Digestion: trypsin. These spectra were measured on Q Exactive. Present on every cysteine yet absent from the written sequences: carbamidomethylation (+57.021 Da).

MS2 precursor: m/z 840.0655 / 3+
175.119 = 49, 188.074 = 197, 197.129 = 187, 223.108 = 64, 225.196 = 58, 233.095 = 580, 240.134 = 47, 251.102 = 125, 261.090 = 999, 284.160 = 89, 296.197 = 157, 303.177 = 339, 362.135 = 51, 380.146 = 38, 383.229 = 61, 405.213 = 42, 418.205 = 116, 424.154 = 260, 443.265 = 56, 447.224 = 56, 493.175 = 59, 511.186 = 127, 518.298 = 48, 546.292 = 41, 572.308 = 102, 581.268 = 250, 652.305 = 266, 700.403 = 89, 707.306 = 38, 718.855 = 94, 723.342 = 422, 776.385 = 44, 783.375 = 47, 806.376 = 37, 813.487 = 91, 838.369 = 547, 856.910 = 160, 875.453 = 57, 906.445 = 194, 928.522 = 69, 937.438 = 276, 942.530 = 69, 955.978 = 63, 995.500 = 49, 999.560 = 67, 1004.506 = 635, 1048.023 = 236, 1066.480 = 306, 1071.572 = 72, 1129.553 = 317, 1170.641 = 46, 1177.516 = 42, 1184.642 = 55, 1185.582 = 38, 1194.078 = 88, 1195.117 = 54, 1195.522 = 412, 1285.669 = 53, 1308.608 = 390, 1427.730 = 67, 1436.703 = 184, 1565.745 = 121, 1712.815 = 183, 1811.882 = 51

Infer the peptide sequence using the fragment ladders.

The precursor ion at m/z 840.0655 carries charge 3+, so its neutral mass is 2517.175 Da.

y ladder (C-terminus first), start = water + proton (19.018):
y1 175.119: +156.101 = R
y ion 303.177: +128.058 = a mass that would fit Q, or A + G
y ion 418.205: +115.028 = D
y ion 581.268: +163.063 = Y
y ion 652.305: +71.037 = A
y ion 723.342: +71.037 = A
y ion 838.369: +115.027 = D
y ion 937.438: +99.069 = V
y ion 1066.480: +129.042 = E
y ion 1195.522: +129.042 = E
y ion 1308.608: +113.086 = L/I
y ion 1436.703: +128.095 = K
y ion 1565.745: +129.042 = E
y ion 1712.815: +147.070 = F
y ion 1811.882: +99.067 = V
Delta (MH+ - last y): 706.30 = an unassigned stretch

b ladder, read from the N-terminal end, beginning with a proton (1.007):
b2 261.090: +260.083 = a mass that would fit E + M
b3 424.154: +163.064 = Y
b4 511.186: +87.032 = S
b6 707.306: +196.120 = a mass that would fit P + V
b7 806.376: +99.070 = V

Partial sequence: {260.083}YS{196.120}VFEKLEEVDAAYD{128.058}R. I and L are not distinguished.

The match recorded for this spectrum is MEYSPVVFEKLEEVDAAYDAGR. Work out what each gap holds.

ME accounts for the 260.083 gap (calc. 260.083).
PV accounts for the 196.120 gap (calc. 196.121).
AG accounts for the 128.058 gap (calc. 128.059).
The peptide's calculated mass is 2517.173 Da.

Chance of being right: 99%
Fragment annotation: {"175.119": "y1", "197.129": "int(PV)", "223.108": "int(YS-CO)", "233.095": "a2", "251.102": "int(YS)", "261.090": "b2", "284.160": "int(SPV)", "296.197": "int(PVV)", "303.177": "y3", "362.135": "int(EYS-H2O)", "380.146": "int(EYS)", "383.229": "int(SPVV)", "405.213": "int(FEK)", "418.205": "y4", "424.154": "b3", "443.265": "int(PVVF)", "447.224": "int(YSPV)", "493.175": "b4-H2O", "511.186": "b4", "518.298": "int(FEKL)", "572.308": "int(PVVFE)", "581.268": "y5", "652.305": "y6", "700.403": "int(PVVFEK)", "707.306": "b6", "718.855": "y13 2+", "723.342": "y7", "783.375": "y14 2+", "806.376": "b7", "838.369": "y8", "856.910": "y15 2+", "906.445": "y16 2+", "937.438": "y9", "955.978": "y17 2+", "995.500": "y18-H2O 2+", "1004.506": "y18 2+", "1048.023": "y19 2+", "1066.480": "y10", "1129.553": "y20 2+", "1177.516": "y11-H2O", "1194.078": "y21 2+", "1195.522": "y11", "1308.608": "y12", "1436.703": "y13", "1565.745": "y14", "1712.815": "y15", "1811.882": "y16"}